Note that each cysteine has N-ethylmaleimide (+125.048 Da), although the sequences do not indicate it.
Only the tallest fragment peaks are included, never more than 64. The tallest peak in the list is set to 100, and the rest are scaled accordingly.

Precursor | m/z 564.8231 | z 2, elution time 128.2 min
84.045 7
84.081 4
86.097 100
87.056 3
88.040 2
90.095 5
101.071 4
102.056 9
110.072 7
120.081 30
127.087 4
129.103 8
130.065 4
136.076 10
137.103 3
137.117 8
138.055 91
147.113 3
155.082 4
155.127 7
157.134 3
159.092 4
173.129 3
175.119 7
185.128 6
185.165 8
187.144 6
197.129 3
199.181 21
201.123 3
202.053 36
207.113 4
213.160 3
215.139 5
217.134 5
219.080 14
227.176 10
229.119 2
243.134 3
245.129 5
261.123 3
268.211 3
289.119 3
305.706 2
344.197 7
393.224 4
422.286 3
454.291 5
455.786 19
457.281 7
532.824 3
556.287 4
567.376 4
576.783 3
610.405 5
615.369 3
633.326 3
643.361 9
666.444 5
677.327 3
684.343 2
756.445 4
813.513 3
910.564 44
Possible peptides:
#1 AM(ox)PFVLWLK(+8), 99%
Elemental formula: C50[13C]6H85N9[15N]2O11S
Calculated mass: 1127.6293 Da
Error: +2.1 ppm
Bonds covered: 7 of 8
Order taken from the database: A1-M2
Interpreted peaks:
86.097  imm. L/I
910.564  y7
120.081  imm. F
455.786  y7²⁺
219.080  b2
643.361  internal PFVLW
137.117  y1-H2O
344.197  internal PFV
457.281  internal PFVL
155.127  y1
666.444  y5
454.291  y3
159.092  imm. W
756.445  internal PFVLWL
155.082  b2-CH4SO
567.376  y4
813.513  y6
268.211  y2
532.824  p-CH4SO²⁺

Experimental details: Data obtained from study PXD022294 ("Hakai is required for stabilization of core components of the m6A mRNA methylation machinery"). The sample was obtained from Drosophila melanogaster. Sample conditions: strain: S2R+; material: cells; silac mix: Hakai knockdown (heavy) vs lacZ control knockdown (light), forward. The enzyme used for digestion was trypsin. Setup: Q Exactive Plus, HCD.